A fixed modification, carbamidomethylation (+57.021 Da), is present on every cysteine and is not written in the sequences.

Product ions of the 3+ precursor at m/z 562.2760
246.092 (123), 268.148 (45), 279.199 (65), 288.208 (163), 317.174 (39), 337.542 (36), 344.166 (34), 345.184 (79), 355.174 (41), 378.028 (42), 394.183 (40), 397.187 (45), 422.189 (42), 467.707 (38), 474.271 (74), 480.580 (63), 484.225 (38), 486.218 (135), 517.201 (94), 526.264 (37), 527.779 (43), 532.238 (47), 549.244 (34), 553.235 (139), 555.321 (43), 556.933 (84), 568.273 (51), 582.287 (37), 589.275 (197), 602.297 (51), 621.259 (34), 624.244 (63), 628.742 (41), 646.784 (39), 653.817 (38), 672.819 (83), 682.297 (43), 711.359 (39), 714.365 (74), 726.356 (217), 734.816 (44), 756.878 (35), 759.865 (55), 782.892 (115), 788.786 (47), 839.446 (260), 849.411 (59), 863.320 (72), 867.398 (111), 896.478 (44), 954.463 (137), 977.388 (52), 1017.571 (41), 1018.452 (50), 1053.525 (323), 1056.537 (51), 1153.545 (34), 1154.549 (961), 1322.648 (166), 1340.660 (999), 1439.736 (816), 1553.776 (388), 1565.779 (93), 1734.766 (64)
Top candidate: MNVWTVDLHDADLR 99%
PTMs: none
Molecular formula: C73H113N21O23S
Calculated mass: 1683.8039 Da
Backbone bonds with an ion: 9 of 13
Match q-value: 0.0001
Organism: Phytophthora nicotianae
Peak labels: 288.208 -> y2, 474.271 -> y4, 726.356 -> y6, 839.446 -> y7, 954.463 -> y8, 1053.525 -> y9, 1340.660 -> y11, 1439.736 -> y12, 480.580 -> y12^3, 1553.776 -> y13, 246.092 -> b2, 1322.648 -> y11-18, 711.359 -> y12-18^2

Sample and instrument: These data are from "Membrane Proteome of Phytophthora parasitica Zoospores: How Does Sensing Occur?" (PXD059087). This one is from Phytophthora nicotianae. The study asks which membrane proteins of Phytophthora parasitica zoospores could mediate environmental sensing, and whether they are polarized between flagella and cell body. Flagella and cell bodies were separated by vortexing, enriched for membrane proteins, gel-fractionated into bands and analysed by label-free LC-MS/MS in four biological replicates per fraction. Experimental condition: material: zoospore flagella membrane fraction; time: zoospore stage; medium: V8 liquid medium, then 2% water agar for 7 days, zoospores released in water; extract: membrane-enriched (Mem-PER), SDS-PAGE gel band in-gel tryptic digest. Protein cleavage by trypsin. Analysis was carried out on timsTOF Pro.